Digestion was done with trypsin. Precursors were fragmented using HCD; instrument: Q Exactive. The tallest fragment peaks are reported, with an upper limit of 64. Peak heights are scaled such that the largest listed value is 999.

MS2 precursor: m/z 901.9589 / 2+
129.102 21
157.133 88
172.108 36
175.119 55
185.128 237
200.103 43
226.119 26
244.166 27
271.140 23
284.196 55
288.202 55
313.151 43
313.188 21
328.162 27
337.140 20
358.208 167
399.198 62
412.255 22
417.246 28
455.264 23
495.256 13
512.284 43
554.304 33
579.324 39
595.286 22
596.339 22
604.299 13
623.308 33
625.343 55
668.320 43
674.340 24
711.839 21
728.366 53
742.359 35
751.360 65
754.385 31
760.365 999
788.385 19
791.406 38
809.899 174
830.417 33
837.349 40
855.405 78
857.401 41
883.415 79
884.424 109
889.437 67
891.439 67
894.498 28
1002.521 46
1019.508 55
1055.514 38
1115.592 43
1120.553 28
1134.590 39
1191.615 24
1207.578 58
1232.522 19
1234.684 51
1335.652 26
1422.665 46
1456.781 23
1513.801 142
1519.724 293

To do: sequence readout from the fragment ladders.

The neutral mass calculated from the precursor m/z 901.9589 and charge 2+ is 1801.903 Da.

y ladder as read from the C-terminus, with water plus a proton (19.018) as the base:
y1 175.119: +156.101 = R
y2 288.202: +113.083 = L/I
y3 417.246: +129.044 = E
y4 554.304: +137.058 = H
y5 625.343: +71.039 = A
y6 754.385: +129.042 = E
y7 891.439: +137.054 = H
y(n) 1019.508: +128.069 = maybe Q, or A + G; order not shown
y(n) 1120.553: +101.045 = T
y(n) 1207.578: +87.025 = S
y(n) 1335.652: +128.074 = maybe Q, or A + G; order not shown
y(n) 1422.665: +87.013 = S
y(n) 1519.724: +97.059 = P
MH+ exceeds the last y ion by 283.19, corresponding to an open gap

From the N-terminus, the b series, with one proton (1.007) as its origin:
b2 185.128: +184.121 = maybe A + L/I; order not shown
b3 284.196: +99.068 = V
b(n) 596.339: +312.143 = an open gap

That gives {184.121}VPS{128.074}ST{128.069}HEAHELR; these steps do not settle the rest. L is written for L/I.

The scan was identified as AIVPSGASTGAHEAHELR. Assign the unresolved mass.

The gap of 184.121 is AI, calculated 184.121.
The gap of 128.074 is GA, calculated 128.059.
The gap of 128.069 is GA, calculated 128.059.
Total: 1801.907 Da calculated, 1801.903 Da from the precursor.

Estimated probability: 0.99
Assignments:
| m/z | ion |
|---|---|
| 157.133 | a2 |
| 175.119 | y1 |
| 185.128 | b2 |
| 284.196 | b3 |
| 288.202 | y2 |
| 313.151 | internal PSGA |
| 417.246 | y3 |
| 554.304 | y4 |
| 595.286 | y11-H2O(2+) |
| 596.339 | b7 |
| 604.299 | y11(2+) |
| 625.343 | y5 |
| 668.320 | y13(2+) |
| 711.839 | y14(2+) |
| 751.360 | y15-H2O(2+) |
| 754.385 | y6 |
| 760.365 | y15(2+) |
| 809.899 | y16(2+) |
| 891.439 | y7 |
| 1019.508 | y9 |
| 1120.553 | y10 |
| 1207.578 | y11 |
| 1335.652 | y13 |
| 1422.665 | y14 |
| 1519.724 | y15 |